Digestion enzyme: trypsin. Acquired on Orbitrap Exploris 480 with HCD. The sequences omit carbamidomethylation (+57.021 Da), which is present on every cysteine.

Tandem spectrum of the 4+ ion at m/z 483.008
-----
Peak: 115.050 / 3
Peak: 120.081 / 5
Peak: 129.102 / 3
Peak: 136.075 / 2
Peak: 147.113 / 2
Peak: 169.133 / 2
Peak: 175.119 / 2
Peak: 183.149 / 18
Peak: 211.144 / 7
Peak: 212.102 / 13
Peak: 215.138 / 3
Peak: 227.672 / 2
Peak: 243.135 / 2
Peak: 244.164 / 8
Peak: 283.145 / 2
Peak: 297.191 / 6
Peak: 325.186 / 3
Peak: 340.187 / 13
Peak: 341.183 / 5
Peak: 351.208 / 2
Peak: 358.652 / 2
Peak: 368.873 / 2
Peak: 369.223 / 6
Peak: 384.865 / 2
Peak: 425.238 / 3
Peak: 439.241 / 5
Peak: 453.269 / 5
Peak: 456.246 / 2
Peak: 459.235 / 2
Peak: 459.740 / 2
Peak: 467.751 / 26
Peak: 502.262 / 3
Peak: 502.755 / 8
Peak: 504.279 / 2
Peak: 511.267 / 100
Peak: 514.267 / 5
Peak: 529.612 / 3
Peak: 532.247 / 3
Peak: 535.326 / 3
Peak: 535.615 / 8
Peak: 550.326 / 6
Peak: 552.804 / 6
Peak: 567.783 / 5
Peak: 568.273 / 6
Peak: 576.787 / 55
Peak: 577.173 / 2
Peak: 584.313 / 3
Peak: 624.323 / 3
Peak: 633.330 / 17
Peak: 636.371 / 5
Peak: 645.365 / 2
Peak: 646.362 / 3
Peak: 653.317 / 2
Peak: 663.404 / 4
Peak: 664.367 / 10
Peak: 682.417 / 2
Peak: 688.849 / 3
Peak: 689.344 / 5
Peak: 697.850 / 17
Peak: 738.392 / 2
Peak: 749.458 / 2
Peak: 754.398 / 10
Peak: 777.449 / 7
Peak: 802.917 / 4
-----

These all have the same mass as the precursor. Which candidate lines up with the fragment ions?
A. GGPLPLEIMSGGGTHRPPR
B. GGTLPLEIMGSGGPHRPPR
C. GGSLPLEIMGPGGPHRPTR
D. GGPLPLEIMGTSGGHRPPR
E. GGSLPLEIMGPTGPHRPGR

A.

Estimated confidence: very strong, 99%
Interpreted peaks: b2 (115.05); y1 (175.12); int PL-CO (183.15); int PL (211.14); b3 (212.10); int LE-CO (215.14); int LE (243.14); a4 (297.19); b4 (325.19); int PLE (340.19); y10+++ (341.18); y3 (369.22); y11+++ (384.87); y8++ (439.24); int LPLE (453.27); y9-NH3++ (459.24); y9-NH3++ iso1 (459.74); y9++ (467.75); y10-H2O++ (502.26); y10-NH3++ (502.76); y10++ (511.27); b6 (535.33); y15+++ (535.62); int PLPLE (550.33); y11-H2O++ (567.78); y11-NH3++ (568.27); y11++ (576.79); int PLEIM (584.31); y12-H2O++ (624.32); y12++ (633.33); a7 (636.37); y5-NH3 (645.37); b7-H2O (646.36); int PLPLEI (663.40); b7 (664.37); y13-H2O++ (688.85); y13-NH3++ (689.34); y13++ (697.85); a8 (749.46); y14++ (754.40); b8 (777.45); y15++ (802.92)